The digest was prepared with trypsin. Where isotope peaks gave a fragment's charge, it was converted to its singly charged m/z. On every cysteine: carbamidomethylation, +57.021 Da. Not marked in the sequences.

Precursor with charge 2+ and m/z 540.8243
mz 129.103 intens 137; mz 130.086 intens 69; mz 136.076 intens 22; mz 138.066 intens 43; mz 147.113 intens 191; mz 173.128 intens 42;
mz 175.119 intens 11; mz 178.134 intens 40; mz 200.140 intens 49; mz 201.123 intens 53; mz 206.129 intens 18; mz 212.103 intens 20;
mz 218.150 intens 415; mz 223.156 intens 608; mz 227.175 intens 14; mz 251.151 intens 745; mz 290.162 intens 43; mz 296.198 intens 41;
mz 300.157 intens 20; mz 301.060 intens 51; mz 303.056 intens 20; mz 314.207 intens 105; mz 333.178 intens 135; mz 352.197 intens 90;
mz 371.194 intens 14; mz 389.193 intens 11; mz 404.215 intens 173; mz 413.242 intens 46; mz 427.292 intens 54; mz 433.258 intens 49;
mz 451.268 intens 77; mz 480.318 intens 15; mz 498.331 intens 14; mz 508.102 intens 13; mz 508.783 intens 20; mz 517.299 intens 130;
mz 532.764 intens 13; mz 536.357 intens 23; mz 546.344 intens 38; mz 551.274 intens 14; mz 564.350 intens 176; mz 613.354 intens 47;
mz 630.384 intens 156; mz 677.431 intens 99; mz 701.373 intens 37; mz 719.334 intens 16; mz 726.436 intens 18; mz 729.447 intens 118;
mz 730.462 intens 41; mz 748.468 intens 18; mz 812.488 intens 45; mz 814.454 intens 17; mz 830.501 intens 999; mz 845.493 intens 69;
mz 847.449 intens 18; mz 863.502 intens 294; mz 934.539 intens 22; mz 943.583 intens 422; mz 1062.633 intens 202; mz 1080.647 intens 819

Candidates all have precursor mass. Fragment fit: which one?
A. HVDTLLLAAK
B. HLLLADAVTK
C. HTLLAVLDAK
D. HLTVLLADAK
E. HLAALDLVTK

D; HLTVLLADAK.

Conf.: 99%
Marked peaks:
129.103: y1-H2O+
130.086: y1-NH3+
147.113: y1+
200.140: y2-H2O+
201.123: y2-NH3+
218.150: y2+
223.156: a2+
227.175: int. LL
251.151: b2+
296.198: int. LTV-H2O
300.157: int. LAD
314.207: int. LTV
333.178: y3+
352.197: b3+
371.194: int. LADA
404.215: y4+
413.242: int. LLAD
427.292: int. LTVL
433.258: b4-H2O+
451.268: b4+
517.299: y5+
536.357: a5+
546.344: b5-H2O+
564.350: b5+
613.354: y6-NH3+
630.384: y6+
677.431: b6+
729.447: y7+
730.462: b7-H2O+
748.468: b7+
812.488: y8-H2O+
830.501: y8+
845.493: b8-H2O+
863.502: b8+
934.539: b9+
943.583: y9+
1080.647: prec+